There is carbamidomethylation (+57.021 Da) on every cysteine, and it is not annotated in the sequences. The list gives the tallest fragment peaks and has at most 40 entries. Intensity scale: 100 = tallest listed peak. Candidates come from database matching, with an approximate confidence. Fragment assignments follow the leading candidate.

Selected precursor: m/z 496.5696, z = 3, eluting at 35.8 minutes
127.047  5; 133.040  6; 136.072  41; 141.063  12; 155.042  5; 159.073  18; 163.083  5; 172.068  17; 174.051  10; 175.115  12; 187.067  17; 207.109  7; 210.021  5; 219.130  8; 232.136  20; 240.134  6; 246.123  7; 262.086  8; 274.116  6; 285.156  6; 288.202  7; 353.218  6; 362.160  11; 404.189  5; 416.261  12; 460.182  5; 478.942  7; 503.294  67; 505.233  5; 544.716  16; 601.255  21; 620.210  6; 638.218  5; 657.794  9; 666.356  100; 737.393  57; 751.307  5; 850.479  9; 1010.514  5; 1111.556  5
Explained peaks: {"y2": 288.20, "y3": 416.26, "y4": 503.29, "y5": 666.36, "y6": 737.39, "y7": 850.48, "y8": 1010.51, "y9": 1111.56, "b5": 638.22, "b6": 751.31, "b4-H2O": 460.18, "b5-H2O": 620.21, "internal TC": 262.09}
Sequence: GEW(kyn)TCIAYSQLR
Confidence: strong
Formula: C64H98N18O21S; Error: -0.3 ppm; Explained intensity: 50%; Cleavages seen: 8 of 11; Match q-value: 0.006; Measured neutral mass: 1486.687 Da

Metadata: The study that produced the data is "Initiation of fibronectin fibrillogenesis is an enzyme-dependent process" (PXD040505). Taxon: Homo sapiens. Digestion was done with trypsin. Precursors were fragmented using HCD.